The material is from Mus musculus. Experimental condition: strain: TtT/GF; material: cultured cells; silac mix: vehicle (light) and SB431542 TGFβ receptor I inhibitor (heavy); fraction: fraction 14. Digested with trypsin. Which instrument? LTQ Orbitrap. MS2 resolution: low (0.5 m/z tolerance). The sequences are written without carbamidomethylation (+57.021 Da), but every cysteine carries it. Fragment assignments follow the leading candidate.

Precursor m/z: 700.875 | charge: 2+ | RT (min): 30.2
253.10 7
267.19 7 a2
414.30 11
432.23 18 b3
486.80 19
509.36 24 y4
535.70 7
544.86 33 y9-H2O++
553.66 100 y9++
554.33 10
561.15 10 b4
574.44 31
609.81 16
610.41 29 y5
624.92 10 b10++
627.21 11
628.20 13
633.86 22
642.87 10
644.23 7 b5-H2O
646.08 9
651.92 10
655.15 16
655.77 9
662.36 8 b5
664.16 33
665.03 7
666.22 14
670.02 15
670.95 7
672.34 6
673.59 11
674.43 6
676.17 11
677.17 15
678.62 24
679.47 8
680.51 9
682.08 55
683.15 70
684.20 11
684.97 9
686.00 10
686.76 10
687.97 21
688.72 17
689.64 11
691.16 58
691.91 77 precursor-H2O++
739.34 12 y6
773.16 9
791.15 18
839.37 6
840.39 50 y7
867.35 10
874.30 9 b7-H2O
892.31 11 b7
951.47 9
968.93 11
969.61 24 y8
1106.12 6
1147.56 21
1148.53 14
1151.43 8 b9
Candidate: FFHETETPR(+6)PK(+6) (confident, 99%)
Formula: C52[13C]12H93N17O18
Calculated mass: 1399.7287 Da
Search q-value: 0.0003
Protein: NADH dehydrogenase [ubiquinone] 1 alpha subcomplex subunit 6 (Ndufa6, Q9CQZ5)
Position in protein: 109-119
Species: Mus musculus
Precursor neutral mass: 1399.735 Da
Order not fixed by the main ion series: P8-R9